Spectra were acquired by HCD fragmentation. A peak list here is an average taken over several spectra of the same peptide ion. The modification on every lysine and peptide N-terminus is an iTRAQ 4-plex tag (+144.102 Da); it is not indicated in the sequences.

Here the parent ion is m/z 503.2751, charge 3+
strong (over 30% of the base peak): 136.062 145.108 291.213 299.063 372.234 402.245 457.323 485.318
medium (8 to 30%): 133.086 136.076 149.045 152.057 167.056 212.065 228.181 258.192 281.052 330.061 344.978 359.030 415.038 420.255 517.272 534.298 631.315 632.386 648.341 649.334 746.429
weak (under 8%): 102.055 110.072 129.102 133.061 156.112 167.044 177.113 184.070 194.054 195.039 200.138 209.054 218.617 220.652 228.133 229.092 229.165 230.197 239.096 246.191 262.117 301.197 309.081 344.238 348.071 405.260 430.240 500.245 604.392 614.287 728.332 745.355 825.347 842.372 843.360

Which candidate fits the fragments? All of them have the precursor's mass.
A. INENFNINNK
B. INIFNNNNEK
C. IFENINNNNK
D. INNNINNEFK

Chosen: B (INIFNNNNEK).

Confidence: secure, 99%
Marked peaks:
imm(E): 102.055
intact tag: 145.108
internal NI-28: 200.138
internal NI: 228.133
internal NN: 229.092
a1: 230.197
b1: 258.192
internal FN: 262.117
y1: 291.213
a2: 344.238
b2: 372.234
y2-18: 402.245
y2: 420.255
a3: 457.323
b3: 485.318
y3-17: 517.272
y3: 534.298
a4: 604.392
y4-17: 631.315
b4: 632.386
y4: 648.341
y4 13C: 649.334
y5-17: 745.355
b5: 746.429